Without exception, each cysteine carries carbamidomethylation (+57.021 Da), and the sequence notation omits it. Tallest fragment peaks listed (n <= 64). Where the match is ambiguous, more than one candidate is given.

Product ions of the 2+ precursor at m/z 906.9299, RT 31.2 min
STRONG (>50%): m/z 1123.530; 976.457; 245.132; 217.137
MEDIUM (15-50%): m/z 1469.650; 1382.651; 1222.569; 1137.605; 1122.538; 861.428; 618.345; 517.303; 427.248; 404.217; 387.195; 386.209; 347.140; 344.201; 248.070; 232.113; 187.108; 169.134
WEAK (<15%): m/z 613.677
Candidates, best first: {"LMVSCVFN(deam)GGETIQEK": "very high"}
PTMs: deamidation on N8
Chemical formula: C77H125N19O27S2
Calculated monoisotopic mass: 1811.8434 Da
Precursor mass error: +1.0 ppm
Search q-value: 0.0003
Order not fixed by the main ion series: L1-M2, C5-V6, G9-E11, Q14-K16
Explained peaks: {"int. VS": 187.108, "a2": 217.137, "b2": 245.132, "int. SC": 248.070, "b3": 344.201, "int. VSC": 347.140, "y3-H2O": 386.209, "y3-NH3": 387.195, "y3": 404.217, "y4": 517.303, "y5": 618.345, "y8": 861.428, "y9": 976.457, "y10": 1123.530, "y12": 1382.651, "y13": 1469.650}

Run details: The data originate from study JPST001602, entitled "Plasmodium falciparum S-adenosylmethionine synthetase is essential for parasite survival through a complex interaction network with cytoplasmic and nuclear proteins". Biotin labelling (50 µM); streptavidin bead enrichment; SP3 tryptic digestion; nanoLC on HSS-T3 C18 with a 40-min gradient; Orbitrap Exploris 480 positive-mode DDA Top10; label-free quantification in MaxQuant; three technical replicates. Conditions of this sample: organism: Plasmodium falciparum; strain: NF54; extract: streptavidin pull-down of biotinylated proteins; method: nanoLC-MS/MS Orbitrap Exploris 480 DDA positive mode. Protein digestion was performed with trypsin. Dissociation method: HCD.